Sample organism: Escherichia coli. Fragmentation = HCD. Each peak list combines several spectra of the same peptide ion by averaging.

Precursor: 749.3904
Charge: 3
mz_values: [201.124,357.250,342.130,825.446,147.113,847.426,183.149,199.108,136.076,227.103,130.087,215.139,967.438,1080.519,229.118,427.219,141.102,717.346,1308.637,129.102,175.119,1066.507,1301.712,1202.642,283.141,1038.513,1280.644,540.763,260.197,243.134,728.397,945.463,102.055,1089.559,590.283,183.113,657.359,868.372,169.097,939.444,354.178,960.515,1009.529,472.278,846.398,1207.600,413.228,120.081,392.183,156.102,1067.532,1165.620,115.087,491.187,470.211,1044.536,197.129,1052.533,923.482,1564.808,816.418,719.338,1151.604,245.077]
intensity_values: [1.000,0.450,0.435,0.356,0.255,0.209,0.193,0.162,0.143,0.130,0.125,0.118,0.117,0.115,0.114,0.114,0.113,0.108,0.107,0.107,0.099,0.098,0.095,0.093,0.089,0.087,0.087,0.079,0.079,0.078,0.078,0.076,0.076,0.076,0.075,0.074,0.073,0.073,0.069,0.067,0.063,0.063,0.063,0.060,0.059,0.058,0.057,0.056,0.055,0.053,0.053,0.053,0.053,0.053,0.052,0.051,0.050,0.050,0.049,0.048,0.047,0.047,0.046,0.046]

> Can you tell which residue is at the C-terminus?
That is lysine (K).

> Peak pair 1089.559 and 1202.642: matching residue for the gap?
The residue matching the gap of 113.083 is leucine or isoleucine (L/I), residue mass 113.084.

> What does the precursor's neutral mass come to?
Computed: 2245.149 Da. Method: (m/z − 1.00728) × 3.

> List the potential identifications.
1) DLPEDIYVVIEIPANADPIK plus a sodium ion in place of a proton (+21.982 Da), site not determined	99%

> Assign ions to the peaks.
{"102.06": "Imm-E", "129.10": "y1-H2O", "130.09": "y1-NH3", "136.08": "Imm-Y", "141.10": "int PA-CO", "147.11": "y1", "169.10": "int PA", "199.11": "int PE-CO", "201.12": "a2", "227.10": "int PE", "229.12": "b2", "245.08": "int ED", "260.20": "y2", "283.14": "int PAN", "342.13": "int PED", "354.18": "int PANA", "357.25": "y3", "392.18": "int DIY", "413.23": "y8++", "472.28": "y4", "657.36": "y6", "717.35": "int PEDIYV", "728.40": "y7", "825.45": "y8", "846.40": "b7", "945.46": "b8", "1009.53": "y18++", "1044.54": "b9", "1089.56": "y10", "1202.64": "y11", "1280.64": "a11", "1301.71": "y12", "1308.64": "b11"}

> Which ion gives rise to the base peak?
The identity of the m/z 201.124 peak is a2: the first 2 residues (DL), charge 1+, minus CO.

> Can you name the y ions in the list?
y1, y2, y3, y4, y6, y7, y8, y10, y11, y12 and y18.

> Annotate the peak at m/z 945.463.
What appears at m/z 945.463 is b8, namely the first 8 residues (DLPEDIYV), charge 1+.

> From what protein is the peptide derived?
Inorganic pyrophosphatase (ppa, P0A7A9), residues 11 to 30.